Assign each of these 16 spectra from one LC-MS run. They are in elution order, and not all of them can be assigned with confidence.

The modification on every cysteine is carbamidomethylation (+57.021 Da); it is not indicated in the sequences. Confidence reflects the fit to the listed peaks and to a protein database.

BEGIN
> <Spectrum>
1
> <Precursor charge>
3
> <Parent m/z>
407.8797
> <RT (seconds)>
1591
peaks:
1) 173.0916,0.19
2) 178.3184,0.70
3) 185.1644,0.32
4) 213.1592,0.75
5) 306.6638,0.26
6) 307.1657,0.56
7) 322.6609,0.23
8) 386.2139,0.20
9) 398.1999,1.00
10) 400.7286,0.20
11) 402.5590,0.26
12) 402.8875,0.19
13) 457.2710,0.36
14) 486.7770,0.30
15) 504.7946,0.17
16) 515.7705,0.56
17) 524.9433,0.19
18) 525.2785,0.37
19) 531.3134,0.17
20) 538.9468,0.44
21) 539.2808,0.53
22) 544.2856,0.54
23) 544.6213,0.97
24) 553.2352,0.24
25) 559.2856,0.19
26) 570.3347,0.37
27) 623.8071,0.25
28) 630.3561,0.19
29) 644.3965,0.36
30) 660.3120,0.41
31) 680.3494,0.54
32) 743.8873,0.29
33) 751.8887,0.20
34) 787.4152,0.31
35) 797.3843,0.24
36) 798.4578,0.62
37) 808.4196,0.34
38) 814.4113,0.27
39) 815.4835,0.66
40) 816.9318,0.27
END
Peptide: FDDRVINGASK
How sure: possible, 60%
Peaks accounted for: y4-NH3^2 = 173.0916

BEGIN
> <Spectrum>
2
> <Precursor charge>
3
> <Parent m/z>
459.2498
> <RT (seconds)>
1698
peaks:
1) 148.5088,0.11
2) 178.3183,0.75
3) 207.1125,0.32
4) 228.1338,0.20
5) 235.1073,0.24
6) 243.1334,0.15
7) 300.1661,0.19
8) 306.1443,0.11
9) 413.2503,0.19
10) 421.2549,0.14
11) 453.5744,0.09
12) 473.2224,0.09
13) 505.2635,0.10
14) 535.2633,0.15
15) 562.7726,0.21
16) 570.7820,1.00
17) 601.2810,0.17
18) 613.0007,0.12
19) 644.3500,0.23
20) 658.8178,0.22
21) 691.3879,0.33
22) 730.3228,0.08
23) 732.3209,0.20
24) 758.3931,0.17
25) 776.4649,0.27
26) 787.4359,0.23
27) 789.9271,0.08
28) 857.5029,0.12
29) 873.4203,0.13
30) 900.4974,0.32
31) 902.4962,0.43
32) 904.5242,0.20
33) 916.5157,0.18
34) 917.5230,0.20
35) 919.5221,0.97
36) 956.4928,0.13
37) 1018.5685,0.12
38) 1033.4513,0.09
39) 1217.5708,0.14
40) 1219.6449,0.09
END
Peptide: FKQLLEQNEAR
How sure: probable, 90%
Peaks accounted for: c3 = 421.2549, parent-NH3^3 = 453.5744, z4 = 473.2224, z5 = 601.2810, z6 = 730.3228, c6 = 776.4649, c7 = 904.5242, z8 = 956.4928, c8 = 1018.5685

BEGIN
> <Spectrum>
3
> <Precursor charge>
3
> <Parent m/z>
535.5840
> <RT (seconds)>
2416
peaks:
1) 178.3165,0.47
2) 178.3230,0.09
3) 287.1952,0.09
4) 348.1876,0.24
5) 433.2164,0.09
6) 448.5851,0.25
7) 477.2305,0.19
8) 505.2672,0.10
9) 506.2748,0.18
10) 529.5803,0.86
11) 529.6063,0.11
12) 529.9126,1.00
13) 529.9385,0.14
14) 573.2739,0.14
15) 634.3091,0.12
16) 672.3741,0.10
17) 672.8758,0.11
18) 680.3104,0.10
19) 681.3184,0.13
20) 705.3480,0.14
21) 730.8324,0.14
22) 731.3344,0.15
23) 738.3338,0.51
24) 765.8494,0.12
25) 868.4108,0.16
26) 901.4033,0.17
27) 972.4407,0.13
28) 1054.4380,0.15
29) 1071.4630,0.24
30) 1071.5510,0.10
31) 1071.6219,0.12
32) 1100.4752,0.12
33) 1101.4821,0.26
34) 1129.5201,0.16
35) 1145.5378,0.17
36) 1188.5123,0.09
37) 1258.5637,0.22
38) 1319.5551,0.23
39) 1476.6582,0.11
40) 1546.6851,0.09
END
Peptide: QTTEFGGYAESMRK
How sure: confident, 99%
Peaks accounted for: z2 = 287.1952, c3 = 348.1876, c4 = 477.2305, z4 = 505.2672, z4+H = 506.2748, parent-H2O^3 = 529.5803, parent-NH3^3 = 529.9126, y10^2 = 573.2739, z5 = 634.3091, z12^2 = 680.3104, c6 = 681.3184, z6 = 705.3480, z13^2 = 730.8324, z13^2 M+1 = 731.3344, c7 = 738.3338, z7 = 868.4108, c8 = 901.4033, c9 = 972.4407, c10-H = 1100.4752, c10 = 1101.4821, z10 = 1129.5201, y10 = 1145.5378, c11 = 1188.5123, z11 = 1258.5637, c12 = 1319.5551

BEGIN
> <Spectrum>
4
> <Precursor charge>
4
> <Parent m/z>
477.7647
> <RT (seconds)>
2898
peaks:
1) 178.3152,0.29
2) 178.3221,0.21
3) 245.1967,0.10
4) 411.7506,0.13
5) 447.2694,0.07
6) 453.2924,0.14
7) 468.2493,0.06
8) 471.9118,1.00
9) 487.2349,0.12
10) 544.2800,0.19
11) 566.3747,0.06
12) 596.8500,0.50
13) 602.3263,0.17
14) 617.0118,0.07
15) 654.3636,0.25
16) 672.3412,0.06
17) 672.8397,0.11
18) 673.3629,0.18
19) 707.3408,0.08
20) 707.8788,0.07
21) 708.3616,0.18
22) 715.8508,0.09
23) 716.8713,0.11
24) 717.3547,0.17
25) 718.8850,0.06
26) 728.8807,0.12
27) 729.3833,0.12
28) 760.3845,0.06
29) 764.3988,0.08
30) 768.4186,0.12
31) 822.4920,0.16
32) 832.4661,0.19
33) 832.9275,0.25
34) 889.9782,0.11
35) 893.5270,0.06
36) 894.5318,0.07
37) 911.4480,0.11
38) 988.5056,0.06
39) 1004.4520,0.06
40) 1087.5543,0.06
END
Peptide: VKHALQGAALWDEVKDK
How sure: confident, 99%
Peaks accounted for: c2 = 245.1967, c8^2 = 411.7506, c9^2 = 447.2694, c4 = 453.2924, z9^2 = 544.2800, c5 = 566.3747, c11^2 = 596.8500, z5 = 602.3263, c12^2 = 654.3636, z12^2 = 672.3412, z6 = 717.3547, c13^2 = 718.8850, z13^2 = 728.8807, z13^2 M+1 = 729.3833, z14^2 = 764.3988, c14^2 = 768.4186, c8 = 822.4920, c15^2 = 832.4661, z15^2 = 832.9275, c16^2 = 889.9782, c9 = 893.5270, z9 = 1087.5543

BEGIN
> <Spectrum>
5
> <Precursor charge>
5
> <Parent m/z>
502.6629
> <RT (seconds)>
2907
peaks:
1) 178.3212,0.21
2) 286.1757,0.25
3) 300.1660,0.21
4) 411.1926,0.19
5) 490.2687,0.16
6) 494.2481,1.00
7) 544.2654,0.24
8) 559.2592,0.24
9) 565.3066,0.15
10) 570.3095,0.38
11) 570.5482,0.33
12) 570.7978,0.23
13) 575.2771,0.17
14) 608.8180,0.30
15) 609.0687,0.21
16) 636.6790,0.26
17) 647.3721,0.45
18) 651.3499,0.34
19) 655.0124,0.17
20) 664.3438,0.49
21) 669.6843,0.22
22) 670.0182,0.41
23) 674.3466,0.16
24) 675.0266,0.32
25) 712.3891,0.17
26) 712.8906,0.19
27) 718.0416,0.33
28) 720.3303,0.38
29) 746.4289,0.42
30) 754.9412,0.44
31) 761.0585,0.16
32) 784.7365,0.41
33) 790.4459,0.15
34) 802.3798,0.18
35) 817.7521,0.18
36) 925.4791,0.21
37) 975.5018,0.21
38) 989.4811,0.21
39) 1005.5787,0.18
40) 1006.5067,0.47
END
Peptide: MVLEQGGSVVIVGHREDKAEEAR
How sure: probable, 90%
Peaks accounted for: int SVV = 286.1757, c4 = 490.2687, z9^2 = 544.2654, z5 = 559.2592, c16^3 = 570.3095, y5 = 575.2771, c18^3 = 651.3499, z19^3 = 674.3466, c19^3 = 675.0266, c14^2 = 712.3891, c14^2 M+1 = 712.8906, c20^3 = 718.0416, c21^3 = 761.0585, c22^3 = 784.7365, c15^2 = 790.4459, b8 = 802.3798

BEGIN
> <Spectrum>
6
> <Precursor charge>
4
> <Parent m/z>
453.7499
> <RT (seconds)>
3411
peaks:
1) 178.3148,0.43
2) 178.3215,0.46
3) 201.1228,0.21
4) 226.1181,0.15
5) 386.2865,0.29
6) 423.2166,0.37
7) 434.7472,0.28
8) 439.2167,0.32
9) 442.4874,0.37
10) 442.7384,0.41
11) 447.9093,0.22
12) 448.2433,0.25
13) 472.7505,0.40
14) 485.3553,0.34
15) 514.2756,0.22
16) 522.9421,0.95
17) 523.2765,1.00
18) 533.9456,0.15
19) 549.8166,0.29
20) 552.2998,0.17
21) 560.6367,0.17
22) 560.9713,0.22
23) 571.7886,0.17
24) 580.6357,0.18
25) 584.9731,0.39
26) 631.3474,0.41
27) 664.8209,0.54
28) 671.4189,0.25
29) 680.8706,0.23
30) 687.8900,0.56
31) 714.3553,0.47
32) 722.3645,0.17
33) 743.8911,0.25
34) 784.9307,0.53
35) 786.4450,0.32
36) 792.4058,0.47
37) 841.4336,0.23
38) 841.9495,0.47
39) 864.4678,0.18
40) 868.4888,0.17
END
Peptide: LVRVEGDVVGGYLHGNK
How sure: confident, 99%
Peaks accounted for: c3 = 386.2865, y8^2 = 423.2166, b8^2 = 434.7472, z4 = 439.2167, y9^2 = 472.7505, c4 = 485.3553, z10^2 = 514.2756, y15^3 = 533.9456, c11^2 = 549.8166, z5 = 552.2998, z11^2 = 571.7886, c12^2 = 631.3474, z13^2 = 664.8209, c6 = 671.4189, c13^2 = 687.8900, z14^2 = 714.3553, y14^2 = 722.3645, c15^2 = 784.9307, c7 = 786.4450, z15^2 = 792.4058, y16-NH3^2 = 841.4336, c16^2 = 841.9495, b8 = 868.4888

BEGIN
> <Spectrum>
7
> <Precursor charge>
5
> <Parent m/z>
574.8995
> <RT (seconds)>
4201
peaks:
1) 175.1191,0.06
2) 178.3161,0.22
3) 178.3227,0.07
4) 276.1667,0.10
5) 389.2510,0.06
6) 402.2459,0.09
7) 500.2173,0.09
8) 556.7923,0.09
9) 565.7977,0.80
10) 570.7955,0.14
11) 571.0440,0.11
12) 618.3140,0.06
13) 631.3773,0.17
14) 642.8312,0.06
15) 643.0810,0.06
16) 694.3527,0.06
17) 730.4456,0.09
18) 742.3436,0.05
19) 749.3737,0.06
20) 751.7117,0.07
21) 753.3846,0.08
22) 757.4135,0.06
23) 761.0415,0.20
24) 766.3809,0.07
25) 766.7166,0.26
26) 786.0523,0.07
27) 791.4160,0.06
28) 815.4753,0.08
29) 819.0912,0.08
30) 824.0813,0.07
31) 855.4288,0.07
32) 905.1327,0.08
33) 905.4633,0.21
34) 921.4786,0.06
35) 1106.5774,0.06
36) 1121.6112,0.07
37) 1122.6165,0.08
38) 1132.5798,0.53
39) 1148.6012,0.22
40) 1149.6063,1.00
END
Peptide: VYHIVYNPPKVEGKDDVTGEDLVQR
How sure: probable, 90%
Peaks accounted for: y1 = 175.1191, y3 = 402.2459, c20^3 = 753.3846, c13^2 = 757.4135, b21^3 = 786.0523, z22^3 = 819.0912, c24^3 = 905.1327, c24^3 M+1 = 905.4633

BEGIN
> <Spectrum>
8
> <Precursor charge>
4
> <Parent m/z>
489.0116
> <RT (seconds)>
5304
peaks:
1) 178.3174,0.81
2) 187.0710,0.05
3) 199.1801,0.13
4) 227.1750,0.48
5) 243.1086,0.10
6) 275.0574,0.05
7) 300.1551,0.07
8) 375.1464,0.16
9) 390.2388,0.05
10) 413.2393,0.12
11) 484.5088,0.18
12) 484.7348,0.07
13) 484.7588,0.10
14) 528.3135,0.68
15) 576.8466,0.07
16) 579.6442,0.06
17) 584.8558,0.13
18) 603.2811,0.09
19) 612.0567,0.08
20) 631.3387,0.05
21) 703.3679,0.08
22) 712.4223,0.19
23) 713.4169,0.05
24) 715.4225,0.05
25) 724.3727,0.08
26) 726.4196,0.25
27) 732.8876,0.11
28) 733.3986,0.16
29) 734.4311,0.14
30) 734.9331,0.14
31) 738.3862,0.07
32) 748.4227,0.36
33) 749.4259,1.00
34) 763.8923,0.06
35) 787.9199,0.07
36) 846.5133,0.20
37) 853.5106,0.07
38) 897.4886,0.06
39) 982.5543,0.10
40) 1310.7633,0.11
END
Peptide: QPHVAFVTYVTEHLSPK
How sure: probable, 90%
Peaks accounted for: parent-H2O^4 = 484.5088, parent-NH3^4 = 484.7588, z13^2 = 738.3862, c13^2 = 763.8923, z14^2 = 787.9199, c8 = 897.4886

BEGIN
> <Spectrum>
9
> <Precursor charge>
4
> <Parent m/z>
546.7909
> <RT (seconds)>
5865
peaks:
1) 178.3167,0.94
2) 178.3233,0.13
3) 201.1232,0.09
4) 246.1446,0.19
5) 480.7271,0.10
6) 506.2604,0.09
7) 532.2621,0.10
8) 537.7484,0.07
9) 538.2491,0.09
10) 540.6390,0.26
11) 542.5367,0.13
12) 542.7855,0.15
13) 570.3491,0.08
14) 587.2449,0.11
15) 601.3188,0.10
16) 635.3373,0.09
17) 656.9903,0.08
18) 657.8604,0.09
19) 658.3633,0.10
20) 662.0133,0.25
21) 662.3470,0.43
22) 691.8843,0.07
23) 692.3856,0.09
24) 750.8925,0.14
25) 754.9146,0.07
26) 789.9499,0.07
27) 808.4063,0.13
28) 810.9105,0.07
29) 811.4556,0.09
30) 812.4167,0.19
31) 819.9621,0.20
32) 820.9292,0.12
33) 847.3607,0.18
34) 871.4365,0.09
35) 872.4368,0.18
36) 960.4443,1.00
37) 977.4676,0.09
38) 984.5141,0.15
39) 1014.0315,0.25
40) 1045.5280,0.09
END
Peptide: SLSLFHVDERLEGDQLVAR
How sure: confident, 99%
Peaks accounted for: b2 = 201.1232, parent-NH3^4 = 542.5367, parent-NH3^4 M+1 = 542.7855, z5 = 570.3491, c10^2 = 601.3188, z11^2 = 635.3373, c11^2 = 657.8604, c11^2 M+1 = 658.3633, y17^3 = 662.0133, y17^3 M+1 = 662.3470, c13^2 = 750.8925, c14^2 = 808.4063, z14^2 = 810.9105, z8 = 871.4365, c15^2 = 872.4368, z9 = 984.5141, c18^2 = 1014.0315, c9 = 1045.5280

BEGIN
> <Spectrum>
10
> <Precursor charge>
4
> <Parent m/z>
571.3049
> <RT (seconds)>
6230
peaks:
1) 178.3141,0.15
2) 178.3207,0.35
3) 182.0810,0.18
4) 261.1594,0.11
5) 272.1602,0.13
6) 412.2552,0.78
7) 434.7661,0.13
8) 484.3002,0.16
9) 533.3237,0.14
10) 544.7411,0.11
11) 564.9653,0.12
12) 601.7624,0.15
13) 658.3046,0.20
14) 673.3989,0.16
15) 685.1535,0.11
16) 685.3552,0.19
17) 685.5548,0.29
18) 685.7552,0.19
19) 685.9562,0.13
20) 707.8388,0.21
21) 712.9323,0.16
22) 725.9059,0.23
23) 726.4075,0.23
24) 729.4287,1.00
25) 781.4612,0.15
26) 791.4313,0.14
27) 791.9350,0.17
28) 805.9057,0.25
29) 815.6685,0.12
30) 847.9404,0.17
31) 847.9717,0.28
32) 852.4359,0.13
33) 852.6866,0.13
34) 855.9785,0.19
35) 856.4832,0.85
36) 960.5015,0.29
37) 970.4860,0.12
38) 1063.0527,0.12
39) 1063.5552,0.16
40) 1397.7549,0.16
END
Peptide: RIGTLDVIVLNGVGHDDFADR
How sure: confident, 99%
Peaks accounted for: int IGT = 272.1602, b8^2 = 434.7661, b9^2 = 484.3002, y10^2 = 544.7411, y11^2 = 601.7624, y12^2 = 658.3046, c6 = 673.3989, y13^2 = 707.8388, c14^2 = 712.9323, c15^2 = 781.4612, z15^2 = 805.9057, z18^2 = 970.4860, c20^2 = 1063.0527, y20^2 = 1063.5552

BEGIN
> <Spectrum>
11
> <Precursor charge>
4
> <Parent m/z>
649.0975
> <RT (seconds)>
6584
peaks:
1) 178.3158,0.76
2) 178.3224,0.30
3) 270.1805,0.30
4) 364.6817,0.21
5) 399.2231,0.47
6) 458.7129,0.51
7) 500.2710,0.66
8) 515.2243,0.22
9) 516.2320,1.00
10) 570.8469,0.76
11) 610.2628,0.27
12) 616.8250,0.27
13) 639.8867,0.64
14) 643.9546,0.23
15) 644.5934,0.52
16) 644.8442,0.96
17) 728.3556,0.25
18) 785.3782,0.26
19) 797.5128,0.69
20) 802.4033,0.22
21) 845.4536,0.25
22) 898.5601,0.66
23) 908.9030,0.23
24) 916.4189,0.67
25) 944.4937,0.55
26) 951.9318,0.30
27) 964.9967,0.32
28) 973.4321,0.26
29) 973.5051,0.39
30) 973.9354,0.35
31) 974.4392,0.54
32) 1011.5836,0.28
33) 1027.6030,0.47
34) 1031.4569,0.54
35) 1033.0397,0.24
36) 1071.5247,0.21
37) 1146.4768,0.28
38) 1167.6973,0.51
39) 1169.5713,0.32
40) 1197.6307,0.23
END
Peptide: VGTVIDPDMRDELHVTVVATGLGAK
How sure: possible, 60%
Peaks accounted for: parent-H2O^4 = 644.5934, parent-NH3^4 = 644.8442, c19^2 = 1033.0397
Likely also present: AEGAVNSVGMPDDWANWK, 3+, precursor 649.63. Ions: b8 = 728.3556, b9 = 785.3782, b10 = 916.4189, y8 = 1031.4569

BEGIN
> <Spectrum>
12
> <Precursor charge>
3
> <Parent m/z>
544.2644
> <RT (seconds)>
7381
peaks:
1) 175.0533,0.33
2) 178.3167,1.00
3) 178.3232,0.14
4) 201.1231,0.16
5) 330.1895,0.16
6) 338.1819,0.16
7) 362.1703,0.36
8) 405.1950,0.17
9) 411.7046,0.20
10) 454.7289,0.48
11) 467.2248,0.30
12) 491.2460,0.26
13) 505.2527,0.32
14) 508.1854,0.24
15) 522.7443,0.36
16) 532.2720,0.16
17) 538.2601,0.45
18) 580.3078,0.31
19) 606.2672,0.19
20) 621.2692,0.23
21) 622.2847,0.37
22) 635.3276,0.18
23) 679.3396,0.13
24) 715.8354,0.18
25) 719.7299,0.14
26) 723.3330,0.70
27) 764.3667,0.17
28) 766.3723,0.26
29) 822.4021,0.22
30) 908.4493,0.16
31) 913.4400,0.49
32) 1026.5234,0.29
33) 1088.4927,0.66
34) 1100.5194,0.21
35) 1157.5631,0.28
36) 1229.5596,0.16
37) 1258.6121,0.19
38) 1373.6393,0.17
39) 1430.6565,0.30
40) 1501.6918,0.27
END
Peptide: SLANEFFVTMTDGAK
How sure: confident, 99%
Peaks accounted for: b2 = 201.1231, y7^2 = 362.1703, y8^2 = 411.7046, y5 = 491.2460, c5 = 532.2720, parent-H2O^3 = 538.2601, z6 = 606.2672, y6 = 622.2847, c6 = 679.3396, y13^2 = 715.8354, y7 = 723.3330, z14^2 = 764.3667, y8 = 822.4021, b8 = 908.4493, c9 = 1026.5234, z10 = 1100.5194, c10 = 1157.5631, z11 = 1229.5596, c11 = 1258.6121, c12 = 1373.6393, y13 = 1430.6565, c14 = 1501.6918

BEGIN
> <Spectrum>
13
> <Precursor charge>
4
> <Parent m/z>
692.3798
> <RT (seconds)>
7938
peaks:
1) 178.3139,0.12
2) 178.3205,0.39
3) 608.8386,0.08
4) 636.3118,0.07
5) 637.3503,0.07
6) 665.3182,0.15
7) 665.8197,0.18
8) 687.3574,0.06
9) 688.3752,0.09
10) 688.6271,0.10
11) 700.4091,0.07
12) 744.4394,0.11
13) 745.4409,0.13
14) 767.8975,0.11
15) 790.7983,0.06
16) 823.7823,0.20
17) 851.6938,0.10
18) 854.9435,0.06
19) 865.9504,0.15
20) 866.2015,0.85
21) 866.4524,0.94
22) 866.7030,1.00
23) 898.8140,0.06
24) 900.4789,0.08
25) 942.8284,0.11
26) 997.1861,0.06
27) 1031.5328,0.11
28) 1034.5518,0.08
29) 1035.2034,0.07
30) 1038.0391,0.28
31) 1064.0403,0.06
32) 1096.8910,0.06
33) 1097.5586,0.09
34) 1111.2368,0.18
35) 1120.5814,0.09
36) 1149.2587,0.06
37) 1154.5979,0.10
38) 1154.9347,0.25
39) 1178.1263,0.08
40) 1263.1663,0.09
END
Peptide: GAGLLVILDHGNGYLSLYGHNQTLLK
How sure: possible, 60%
Peaks accounted for: y11^2 = 637.3503, z6 = 700.4091, c20^2 = 1034.5518, z19^2 = 1064.0403, z20^2 = 1120.5814, y21^2 = 1178.1263

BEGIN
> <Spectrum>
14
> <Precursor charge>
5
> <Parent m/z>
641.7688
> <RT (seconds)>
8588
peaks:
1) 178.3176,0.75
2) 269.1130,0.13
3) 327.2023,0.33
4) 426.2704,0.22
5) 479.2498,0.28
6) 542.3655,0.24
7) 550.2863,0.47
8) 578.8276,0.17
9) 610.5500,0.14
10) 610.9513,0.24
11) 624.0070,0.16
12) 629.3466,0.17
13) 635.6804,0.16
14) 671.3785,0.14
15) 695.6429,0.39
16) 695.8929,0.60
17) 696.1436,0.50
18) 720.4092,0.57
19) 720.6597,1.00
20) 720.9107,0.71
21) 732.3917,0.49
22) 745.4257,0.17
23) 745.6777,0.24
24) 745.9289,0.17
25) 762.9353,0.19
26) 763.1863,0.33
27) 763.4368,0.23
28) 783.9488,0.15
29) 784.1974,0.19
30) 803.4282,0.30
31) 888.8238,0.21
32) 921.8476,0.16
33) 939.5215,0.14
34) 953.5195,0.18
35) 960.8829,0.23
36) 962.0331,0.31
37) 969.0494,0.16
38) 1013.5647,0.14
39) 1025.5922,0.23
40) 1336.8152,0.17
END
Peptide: GVAVVVIPGDVSLLEVEDKLKPWPALHAPR
How sure: possible, 60%
Peaks accounted for: b4 = 327.2023, b5 = 426.2704, c6 = 542.3655, z10^2 = 578.8276, y28^5 = 610.5500, z16^3 = 624.0070, y16^3 = 629.3466, z7 = 745.4257, z24^3 = 888.8238, z25^3 = 921.8476, c19^2 = 969.0494, c20^2 = 1025.5922, c14 = 1336.8152

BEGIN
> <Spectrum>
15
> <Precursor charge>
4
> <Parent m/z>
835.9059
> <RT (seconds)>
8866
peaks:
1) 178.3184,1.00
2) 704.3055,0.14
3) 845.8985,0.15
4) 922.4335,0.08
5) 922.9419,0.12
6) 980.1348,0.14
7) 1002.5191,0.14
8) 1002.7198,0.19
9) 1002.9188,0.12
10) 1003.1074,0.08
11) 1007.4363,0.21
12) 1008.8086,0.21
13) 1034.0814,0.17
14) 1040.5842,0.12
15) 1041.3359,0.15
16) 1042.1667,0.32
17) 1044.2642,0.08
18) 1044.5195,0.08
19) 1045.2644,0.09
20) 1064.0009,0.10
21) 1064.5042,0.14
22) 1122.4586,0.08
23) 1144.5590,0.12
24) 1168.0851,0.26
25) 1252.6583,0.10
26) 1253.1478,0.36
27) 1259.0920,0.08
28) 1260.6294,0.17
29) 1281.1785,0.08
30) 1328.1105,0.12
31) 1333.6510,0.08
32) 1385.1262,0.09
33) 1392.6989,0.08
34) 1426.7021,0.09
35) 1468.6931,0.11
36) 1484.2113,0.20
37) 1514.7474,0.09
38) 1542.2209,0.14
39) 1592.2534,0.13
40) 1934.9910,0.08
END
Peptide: AFVSNASLSYSAIADHLLGREDSPFWDDTR
How sure: probable, 90%
Peaks accounted for: z11^2 = 704.3055, z14^2 = 845.8985, y15^2 = 922.4335, y15^2 M+1 = 922.9419, z8 = 1007.4363, z18^2 = 1064.0009, z18^2 M+1 = 1064.5042, z9 = 1122.4586, c11 = 1144.5590, c22^2 = 1168.0851, c25^2 = 1333.6510, c26^2 = 1426.7021, y26^2 = 1468.6931, c27^2 = 1484.2113, c15 = 1514.7474, c29^2 = 1592.2534, c19 = 1934.9910

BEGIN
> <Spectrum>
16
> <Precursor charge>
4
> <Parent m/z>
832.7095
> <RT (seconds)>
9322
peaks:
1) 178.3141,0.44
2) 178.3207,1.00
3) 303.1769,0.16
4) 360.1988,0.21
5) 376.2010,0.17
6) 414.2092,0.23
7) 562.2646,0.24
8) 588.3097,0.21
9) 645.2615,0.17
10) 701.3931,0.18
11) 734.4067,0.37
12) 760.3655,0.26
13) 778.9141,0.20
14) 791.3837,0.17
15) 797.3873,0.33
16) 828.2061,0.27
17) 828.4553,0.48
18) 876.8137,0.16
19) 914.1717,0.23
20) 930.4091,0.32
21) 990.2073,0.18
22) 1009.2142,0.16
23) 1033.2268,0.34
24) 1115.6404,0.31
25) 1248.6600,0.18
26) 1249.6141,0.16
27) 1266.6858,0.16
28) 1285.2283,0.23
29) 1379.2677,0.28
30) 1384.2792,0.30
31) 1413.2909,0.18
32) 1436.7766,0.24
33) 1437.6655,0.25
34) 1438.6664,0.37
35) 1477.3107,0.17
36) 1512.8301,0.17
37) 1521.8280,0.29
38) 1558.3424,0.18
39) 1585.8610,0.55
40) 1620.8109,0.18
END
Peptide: VVCEGTPEPLRPAVVIGPGTGLGVGTLLDLGAGR
How sure: probable, 90%
Peaks accounted for: y3 = 303.1769, y4 = 360.1988, c3 = 376.2010, c5 = 562.2646, y6 = 588.3097, y7 = 701.3931, c7 = 760.3655, parent-H2O^4 = 828.2061, parent-NH3^4 = 828.4553, z24^2 = 1115.6404, b26-H2O^2 = 1248.6600, z27^2 = 1285.2283, c28^2 = 1379.2677, z29^2 = 1384.2792, c29^2 = 1436.7766, z31^2 = 1477.3107, c31^2 = 1521.8280, c33^2 = 1585.8610

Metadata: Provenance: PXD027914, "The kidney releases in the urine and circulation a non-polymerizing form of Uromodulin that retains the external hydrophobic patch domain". Recorded for this sample: organism: Homo sapiens; method: Orbitrap Fusion Lumos, trypsin digest, EThcD. The digesting enzyme was trypsin. Fragmentation mode: EThcD.